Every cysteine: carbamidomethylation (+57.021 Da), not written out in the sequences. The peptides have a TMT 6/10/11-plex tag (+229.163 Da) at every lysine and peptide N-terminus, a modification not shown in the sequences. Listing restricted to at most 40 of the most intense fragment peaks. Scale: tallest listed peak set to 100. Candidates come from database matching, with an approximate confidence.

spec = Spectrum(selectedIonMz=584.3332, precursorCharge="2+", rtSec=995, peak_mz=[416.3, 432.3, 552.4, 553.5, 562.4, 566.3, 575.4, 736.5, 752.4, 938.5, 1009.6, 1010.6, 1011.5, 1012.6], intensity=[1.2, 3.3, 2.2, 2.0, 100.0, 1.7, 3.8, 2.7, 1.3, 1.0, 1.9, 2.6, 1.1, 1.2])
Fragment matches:
* 736.5 = y5+
* 432.3 = b2+ +SD
* 575.4 = precursor-H2O++
Rank 1: SDATTSK
Confidence: outside chance, 35%
Competing matches: none of these, favoured, 65%
Neutral mass: 1166.652 Da

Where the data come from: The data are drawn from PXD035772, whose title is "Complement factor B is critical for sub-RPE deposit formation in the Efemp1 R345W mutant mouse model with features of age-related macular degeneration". The sample under study is from Mus musculus. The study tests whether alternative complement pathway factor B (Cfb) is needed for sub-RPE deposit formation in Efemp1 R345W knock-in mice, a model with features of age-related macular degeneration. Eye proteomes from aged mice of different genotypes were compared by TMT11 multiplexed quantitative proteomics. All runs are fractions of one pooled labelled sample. For digestion, trypsin was used. Peptides were fragmented with CID and the spectra were recorded on Orbitrap Fusion Lumos. MS2 resolution: low (0.5 m/z tolerance).